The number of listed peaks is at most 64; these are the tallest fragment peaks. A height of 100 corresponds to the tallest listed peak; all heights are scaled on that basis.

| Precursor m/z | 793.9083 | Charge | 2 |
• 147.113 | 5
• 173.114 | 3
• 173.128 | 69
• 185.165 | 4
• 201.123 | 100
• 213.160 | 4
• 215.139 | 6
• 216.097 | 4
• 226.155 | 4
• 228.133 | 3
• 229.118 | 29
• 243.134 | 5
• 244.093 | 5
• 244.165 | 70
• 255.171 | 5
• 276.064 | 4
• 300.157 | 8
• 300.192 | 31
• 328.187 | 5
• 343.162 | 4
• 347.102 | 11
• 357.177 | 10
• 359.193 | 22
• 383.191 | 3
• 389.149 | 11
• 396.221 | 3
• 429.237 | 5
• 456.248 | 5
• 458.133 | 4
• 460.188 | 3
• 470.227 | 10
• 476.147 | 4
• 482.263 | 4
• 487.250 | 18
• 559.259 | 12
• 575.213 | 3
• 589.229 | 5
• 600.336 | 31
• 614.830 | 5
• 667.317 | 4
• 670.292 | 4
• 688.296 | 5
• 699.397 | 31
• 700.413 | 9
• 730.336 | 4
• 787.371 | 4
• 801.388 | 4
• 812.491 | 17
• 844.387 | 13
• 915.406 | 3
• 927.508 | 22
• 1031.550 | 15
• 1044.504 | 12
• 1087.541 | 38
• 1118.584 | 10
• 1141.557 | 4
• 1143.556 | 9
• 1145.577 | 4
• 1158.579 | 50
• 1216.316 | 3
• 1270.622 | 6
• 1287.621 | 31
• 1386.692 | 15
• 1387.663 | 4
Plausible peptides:
  SLVEAC(+57.02)DIVLQDPK (confidence 99%)
PTMs: carbamidomethylation on C6
Formula: C68H115N17O24S
Calculated mass: 1585.8022 Da
Share of listed intensity explained: 80%
Bonds covered: 12 of 13
Species: Bdellovibrio bacteriovorus
Observed mass: 1585.802 Da
Residues whose order the peaks leave open: S1-L2
Matched peaks:
- b2, 201.123
- y2, 244.165
- a2, 173.128
- y10, 1158.579
- y9, 1087.541
- y6, 699.397
- y5, 600.336
- y11, 1287.621
- b3, 300.192
- int(VE), 229.118
- y8, 927.508
- y3, 359.193
- y4, 487.250
- y7, 812.491
- y12, 1386.692
- int(C(+57.02)DI), 389.149
- int(AC(+57.02)D), 347.102
- y4-NH3, 470.227
- int(LQD), 357.177
- int(VEA), 300.157
- int(DIV), 328.187
- int(VLQD), 456.248
- y1, 147.113
- b4, 429.237
- int(QD), 244.093
- int(C(+57.02)D), 276.064
- y10-NH3, 1141.557
- int(LV), 213.160
- int(QD-CO), 216.097
- b5-H2O, 482.263
- int(LV-CO), 185.165
- y2-H2O, 226.155
- int(EAC(+57.02)D), 476.147
- int(VEAC(+57.02)), 460.188

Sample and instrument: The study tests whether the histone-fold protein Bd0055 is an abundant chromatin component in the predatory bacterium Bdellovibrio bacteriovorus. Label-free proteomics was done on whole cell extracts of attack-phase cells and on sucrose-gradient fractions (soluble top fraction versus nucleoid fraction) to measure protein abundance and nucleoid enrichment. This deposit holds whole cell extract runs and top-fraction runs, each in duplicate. Sample details: organism: Bdellovibrio bacteriovorus; material: cells; extract: whole cell extract; method: Q Exactive, HCD, 120 min gradient. Protease: trypsin. For these spectra the fragmentation method was HCD.